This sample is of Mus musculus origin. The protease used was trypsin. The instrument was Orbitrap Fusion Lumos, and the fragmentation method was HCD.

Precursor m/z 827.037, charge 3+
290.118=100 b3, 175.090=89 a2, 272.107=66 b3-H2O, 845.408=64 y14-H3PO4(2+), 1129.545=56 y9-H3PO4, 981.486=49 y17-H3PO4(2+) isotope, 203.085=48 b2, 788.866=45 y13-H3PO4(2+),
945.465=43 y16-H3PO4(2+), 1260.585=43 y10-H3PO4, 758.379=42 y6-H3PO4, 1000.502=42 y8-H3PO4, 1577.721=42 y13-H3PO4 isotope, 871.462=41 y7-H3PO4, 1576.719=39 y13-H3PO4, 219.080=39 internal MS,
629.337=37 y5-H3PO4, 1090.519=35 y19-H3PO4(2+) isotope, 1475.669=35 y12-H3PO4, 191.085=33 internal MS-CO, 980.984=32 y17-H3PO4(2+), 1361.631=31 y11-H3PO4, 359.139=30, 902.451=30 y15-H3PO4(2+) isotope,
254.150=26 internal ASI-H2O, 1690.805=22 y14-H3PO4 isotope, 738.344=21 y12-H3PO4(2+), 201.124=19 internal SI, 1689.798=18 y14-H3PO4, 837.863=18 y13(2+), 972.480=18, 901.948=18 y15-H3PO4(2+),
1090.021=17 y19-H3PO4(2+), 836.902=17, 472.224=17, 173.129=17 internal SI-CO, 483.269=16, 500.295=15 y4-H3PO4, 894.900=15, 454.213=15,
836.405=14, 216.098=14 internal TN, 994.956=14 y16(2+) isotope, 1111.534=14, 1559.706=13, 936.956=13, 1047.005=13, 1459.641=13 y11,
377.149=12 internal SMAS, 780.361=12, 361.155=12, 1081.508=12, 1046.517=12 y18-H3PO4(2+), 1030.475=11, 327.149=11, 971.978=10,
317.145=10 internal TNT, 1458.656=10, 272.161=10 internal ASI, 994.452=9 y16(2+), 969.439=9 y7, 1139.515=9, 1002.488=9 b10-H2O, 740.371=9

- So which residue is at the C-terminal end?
  K, lysine.

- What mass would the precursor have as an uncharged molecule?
  The m/z less the proton mass (1.00728), all multiplied by 3, is 2478.089 Da.

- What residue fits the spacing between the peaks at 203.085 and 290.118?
  Measured gap 87.033 versus residue mass 87.032: a match to serine (S).

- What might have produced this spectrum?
  AMSMASILTNTMEELEES[+79.9663]RQK
Confidence in the match: 0.99
Other candidates: n/a